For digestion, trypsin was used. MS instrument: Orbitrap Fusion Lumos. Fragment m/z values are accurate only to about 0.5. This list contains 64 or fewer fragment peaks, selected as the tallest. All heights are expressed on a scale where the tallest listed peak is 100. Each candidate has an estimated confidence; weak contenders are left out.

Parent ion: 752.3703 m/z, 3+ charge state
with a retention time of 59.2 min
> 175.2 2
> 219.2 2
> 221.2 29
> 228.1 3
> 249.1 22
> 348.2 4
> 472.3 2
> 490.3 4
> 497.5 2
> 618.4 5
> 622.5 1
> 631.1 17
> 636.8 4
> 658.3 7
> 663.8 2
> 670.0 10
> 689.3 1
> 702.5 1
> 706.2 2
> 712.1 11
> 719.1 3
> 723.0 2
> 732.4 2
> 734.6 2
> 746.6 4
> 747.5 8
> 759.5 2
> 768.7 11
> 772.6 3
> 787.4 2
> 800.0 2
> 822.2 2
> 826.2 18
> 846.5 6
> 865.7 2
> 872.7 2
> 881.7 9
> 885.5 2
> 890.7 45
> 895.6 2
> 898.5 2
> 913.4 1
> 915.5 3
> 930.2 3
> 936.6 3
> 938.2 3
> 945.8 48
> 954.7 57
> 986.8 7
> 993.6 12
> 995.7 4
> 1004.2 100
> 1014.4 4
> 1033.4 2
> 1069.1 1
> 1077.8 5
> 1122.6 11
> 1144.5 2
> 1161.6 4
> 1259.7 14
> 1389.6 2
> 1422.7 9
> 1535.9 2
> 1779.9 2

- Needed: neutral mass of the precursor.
  From (m/z − 1.00728) × 3 we get 2254.089 Da.

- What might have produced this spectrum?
  TFVQEDIYHEFVEKSVER
Confidence: confident, 99%
Other candidates: n/a

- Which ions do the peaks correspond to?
  221.2 → a2
249.1 → b2
348.2 → b3
490.3 → y4
618.4 → y5
636.8 → y15^3+
670.0 → y16^3+
712.1 → y11^2+
747.5 → y6
768.7 → y12^2+
826.2 → y13^2+
846.5 → y7
881.7 → y14-H2O^2+
890.7 → y14^2+
945.8 → y15-H2O^2+ or y15-NH3^2+
954.7 → y15^2+
993.6 → y8
1004.2 → y16^2+
1077.8 → y17^2+
1122.6 → y9
1259.7 → y10
1422.7 → y11
1535.9 → y12
1779.9 → y14

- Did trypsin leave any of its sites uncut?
  Number missed: 1, directly after K14.

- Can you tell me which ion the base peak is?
  The ion y16^2+ gives the peak at m/z 1004.2; it corresponds to the last 16 residues (VQEDIYHEFVEKSVER), charge 2+.